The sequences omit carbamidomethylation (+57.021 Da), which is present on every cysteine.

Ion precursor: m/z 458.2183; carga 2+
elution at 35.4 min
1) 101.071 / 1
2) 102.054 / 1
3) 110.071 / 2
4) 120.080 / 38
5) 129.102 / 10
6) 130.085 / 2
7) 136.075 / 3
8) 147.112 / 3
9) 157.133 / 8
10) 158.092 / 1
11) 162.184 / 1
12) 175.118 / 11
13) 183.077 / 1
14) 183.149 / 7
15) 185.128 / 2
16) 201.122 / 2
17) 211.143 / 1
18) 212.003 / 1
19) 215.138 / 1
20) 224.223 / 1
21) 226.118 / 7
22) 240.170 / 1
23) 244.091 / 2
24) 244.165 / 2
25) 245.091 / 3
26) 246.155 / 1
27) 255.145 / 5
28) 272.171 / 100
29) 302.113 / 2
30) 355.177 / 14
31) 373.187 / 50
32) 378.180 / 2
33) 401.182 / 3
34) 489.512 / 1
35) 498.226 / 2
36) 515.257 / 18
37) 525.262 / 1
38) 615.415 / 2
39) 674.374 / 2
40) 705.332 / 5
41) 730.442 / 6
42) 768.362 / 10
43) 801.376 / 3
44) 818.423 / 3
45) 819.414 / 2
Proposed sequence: FD[Dehydrated]GVQDPR
Probability: 90%
Competing matches: none
Mods: dehydration on D2
Chemical formula: C40H58N12O13
Monoisotopic mass: 914.4246 Da
Backbone bonds with an ion: 6 of 7
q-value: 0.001
Protein match: Membrane-associated progesterone receptor component 1 (PGRMC1, O00264)
Assigned peaks:
ion	m/z
immonium Q	101.071
immonium F	120.080
y1-NH3	158.092
y1	175.118
int(QD)	244.091
b2	245.091
y2-NH3	255.145
y2	272.171
b3	302.113
a4	373.187
b4	401.182
y4-NH3	498.226
y4	515.257
y7	768.362

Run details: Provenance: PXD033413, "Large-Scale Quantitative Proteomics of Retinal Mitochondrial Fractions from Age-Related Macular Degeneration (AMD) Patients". Organism: Homo sapiens. Recorded for this sample: material: retinal pigment epithelium, organelle-enriched fraction; clinical group: no AMD (Minnesota Grading System stage 1). The proteins underwent trypsin digestion. Source instrument: Orbitrap Fusion Lumos.